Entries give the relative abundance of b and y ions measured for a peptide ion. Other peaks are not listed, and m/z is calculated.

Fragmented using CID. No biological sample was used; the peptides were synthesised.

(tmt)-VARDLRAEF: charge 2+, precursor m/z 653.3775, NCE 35
977.52 [2.0%] (y8), 784.49 [1.0%] (b5), 750.38 [6.0%] (y6), 671.40 [78.0%] (b4), 635.35 [100.0%] (y5), 570.84 [34.0%] (b8(2+)), 556.38 [9.0%] (b3), 522.27 [2.0%] (y4), 506.32 [7.0%] (b7(2+)), 489.26 [3.0%] (y8(2+))
470.80 [14.0%] (b6(2+)), 453.74 [1.0%] (y7(2+)), 400.28 [2.0%] (b2), 336.21 [1.0%] (b4(2+)), 329.24 [3.0%] (b1)

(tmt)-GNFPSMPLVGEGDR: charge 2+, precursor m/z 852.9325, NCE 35
1530.75 [30.0%] (b13), 1418.67 [6.0%] (y13), 1358.70 [21.0%] (b11), 1304.63 [11.0%] (y12), 1229.66 [4.0%] (b10), 1172.63 [27.0%] (b9), 1157.56 [100.0%] (y11), 1073.57 [19.0%] (b8), 1060.51 [10.0%] (y10), 973.48 [8.0%] (y9)
960.48 [2.0%] (b7), 863.43 [30.0%] (b6), 842.44 [29.0%] (y8), 745.38 [5.0%] (y7), 732.39 [33.0%] (b5), 645.36 [4.0%] (b4), 632.30 [7.0%] (y6), 548.30 [47.0%] (b3), 533.23 [15.0%] (y5), 476.21 [2.0%] (y4)
401.23 [31.0%] (b2), 373.20 [10.0%] (y7(2+)), 347.17 [16.0%] (y3), 287.19 [5.0%] (b1)

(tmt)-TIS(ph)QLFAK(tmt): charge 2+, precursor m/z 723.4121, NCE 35
1115.61 [7.0%] (y7), 1070.55 [39.0%] (b7), 1002.52 [21.0%] (y6), 999.51 [37.0%] (b6), 852.44 [43.0%] (b5), 835.52 [100.0%] (y5), 739.36 [2.0%] (b4), 707.47 [45.0%] (y4), 611.30 [4.0%] (b3), 594.38 [88.0%] (y3)
558.31 [5.0%] (y7(2+)), 447.31 [62.0%] (y2), 444.30 [40.0%] (b2), 376.28 [70.0%] (y1), 331.22 [32.0%] (b1)

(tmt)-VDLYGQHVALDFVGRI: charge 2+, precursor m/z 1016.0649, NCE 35
1743.93 [2.0%] (b14), 1702.89 [16.0%] (y15), 1686.91 [9.0%] (b13), 1587.86 [59.0%] (y14), 1474.78 [39.0%] (y13), 1440.77 [86.0%] (b11), 1325.74 [17.0%] (b10), 1311.72 [48.0%] (y12), 1254.70 [9.0%] (y11), 1212.66 [21.0%] (b9)
1141.62 [40.0%] (b8), 1126.64 [31.0%] (y10), 1042.55 [42.0%] (b7), 989.58 [26.0%] (y9), 950.52 [78.0%] (b15(2+)), 905.49 [49.0%] (b6), 890.51 [51.0%] (y8), 872.47 [20.0%] (b14(2+)), 851.95 [11.0%] (y15(2+)), 843.96 [10.0%] (b13(2+))
819.47 [14.0%] (y7), 794.42 [28.0%] (b12(2+)), 777.43 [29.0%] (b5), 737.89 [4.0%] (y13(2+)), 720.41 [54.0%] (b4), 706.39 [21.0%] (y6), 663.37 [6.0%] (b10(2+)), 656.36 [5.0%] (y12(2+)), 627.85 [5.0%] (y11(2+)), 606.83 [7.0%] (b9(2+))
591.36 [100.0%] (y5), 571.31 [11.0%] (b8(2+)), 563.82 [1.0%] (y10(2+)), 557.35 [35.0%] (b3), 445.76 [2.0%] (y8(2+)), 444.29 [83.0%] (y4), 345.22 [5.0%] (y3), 329.24 [7.0%] (b1)

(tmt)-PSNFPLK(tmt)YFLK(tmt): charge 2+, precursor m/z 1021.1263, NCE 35
1715.03 [6.0%] (y10), 1665.98 [35.0%] (b10), 1628.00 [10.0%] (y9), 1552.89 [22.0%] (b9), 1513.95 [22.0%] (y8), 1405.82 [20.0%] (b8), 1366.89 [100.0%] (y7), 1269.83 [7.0%] (y6), 1242.76 [30.0%] (b7), 1156.75 [14.0%] (y5)
885.50 [61.0%] (b6), 858.02 [6.0%] (y10(2+)), 833.49 [35.0%] (b10(2+)), 814.50 [8.0%] (y9(2+)), 799.49 [42.0%] (y4), 776.95 [32.0%] (b9(2+)), 772.42 [3.0%] (b5), 757.48 [12.0%] (y8(2+)), 703.42 [16.0%] (b8(2+)), 683.95 [24.0%] (y7(2+))
675.37 [41.0%] (b4), 636.43 [17.0%] (y3), 621.88 [11.0%] (b7(2+)), 578.88 [1.0%] (y5(2+)), 528.30 [32.0%] (b3), 489.36 [13.0%] (y2), 414.26 [7.0%] (b2), 376.28 [25.0%] (y1)

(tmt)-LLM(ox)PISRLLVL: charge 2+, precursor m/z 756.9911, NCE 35
910.61 [75.0%] (y8), 700.47 [75.0%] (y6), 691.44 [100.0%] (b10(2+)), 641.91 [50.0%] (b9(2+)), 603.37 [50.0%] (b3), 456.34 [50.0%] (b2), 343.25 [25.0%] (b1)

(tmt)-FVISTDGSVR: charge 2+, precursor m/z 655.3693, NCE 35
1135.62 [6.0%] (b9), 1036.55 [9.0%] (b8), 949.52 [4.0%] (b7), 933.50 [22.0%] (y9), 892.50 [89.0%] (b6), 834.43 [22.0%] (y8), 777.47 [4.0%] (b5), 721.35 [15.0%] (y7), 676.42 [8.0%] (b4), 634.32 [6.0%] (y6)
589.39 [22.0%] (b3), 533.27 [2.0%] (y5), 476.31 [27.0%] (b2), 418.24 [100.0%] (y4), 377.24 [23.0%] (b1), 274.19 [2.0%] (y2)

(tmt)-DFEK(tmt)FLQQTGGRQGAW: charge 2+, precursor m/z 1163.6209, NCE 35
1982.04 [7.0%] (y15), 1834.98 [2.0%] (y14), 1709.93 [2.0%] (b11), 1705.93 [10.0%] (y13), 1652.90 [2.0%] (b10), 1595.88 [4.0%] (b9), 1494.84 [11.0%] (b8), 1366.78 [18.0%] (b7), 1348.68 [21.0%] (y12), 1238.72 [16.0%] (b6)
1201.61 [15.0%] (y11), 1125.63 [17.0%] (b5), 1088.52 [15.0%] (y10), 1061.58 [20.0%] (b15(2+)), 1026.06 [8.0%] (b14(2+)), 997.55 [6.0%] (b13(2+)), 991.53 [100.0%] (y15(2+)), 978.57 [17.0%] (b4), 960.46 [13.0%] (y9), 933.52 [21.0%] (b12(2+))
917.99 [5.0%] (y14(2+)), 855.47 [4.0%] (b11(2+)), 853.47 [19.0%] (y13(2+)), 832.41 [14.0%] (y8), 826.96 [2.0%] (b10(2+)), 798.45 [2.0%] (b9(2+)), 747.92 [5.0%] (b8(2+)), 731.36 [11.0%] (y7), 674.34 [4.0%] (y6), 621.31 [11.0%] (b3)
617.32 [2.0%] (y5), 492.27 [3.0%] (b2), 345.20 [4.0%] (b1)